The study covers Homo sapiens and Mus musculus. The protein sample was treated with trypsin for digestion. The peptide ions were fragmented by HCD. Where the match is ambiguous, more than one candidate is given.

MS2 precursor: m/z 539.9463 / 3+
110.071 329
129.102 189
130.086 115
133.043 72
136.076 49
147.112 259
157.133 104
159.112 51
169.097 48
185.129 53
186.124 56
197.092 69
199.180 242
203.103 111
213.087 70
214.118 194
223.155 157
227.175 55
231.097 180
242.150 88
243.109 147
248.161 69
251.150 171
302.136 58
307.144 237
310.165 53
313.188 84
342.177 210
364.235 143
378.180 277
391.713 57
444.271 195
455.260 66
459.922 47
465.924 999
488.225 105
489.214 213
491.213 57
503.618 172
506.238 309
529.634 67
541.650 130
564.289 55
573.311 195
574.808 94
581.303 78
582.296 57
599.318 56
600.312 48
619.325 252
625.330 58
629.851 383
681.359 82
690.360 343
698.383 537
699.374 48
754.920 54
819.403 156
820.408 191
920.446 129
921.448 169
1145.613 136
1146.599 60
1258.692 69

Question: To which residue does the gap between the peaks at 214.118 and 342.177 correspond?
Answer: Difference 128.059, in line with glutamine (Q) (residue mass 128.059).

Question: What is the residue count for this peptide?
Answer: Peptide length = 15 residues.

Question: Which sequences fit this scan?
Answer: {"VNQIGSVTEAIQAC(cam)K": "high"}

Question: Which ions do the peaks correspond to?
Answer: y1 147.112 | y2 307.144 | y3 378.180 | y4 506.238 | y5 619.325 | y5²⁺ 310.165 | y6 690.360 | y7 819.403 | y8 920.446 | b2 214.118 | b3 342.177 | b4 455.260 | b6 599.318 | b7 698.383 | y1-H2O 129.102 | y1-NH3 130.086 | y4-H2O 488.225 | y4-NH3 489.214 | b2-NH3 197.092 | b6-H2O 581.303 | b7-NH3 681.359 | a2 186.124 | internal-TEA 302.136 | internal-AIQ 313.188 | immonium C(cam) 133.043

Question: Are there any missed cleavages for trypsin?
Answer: No.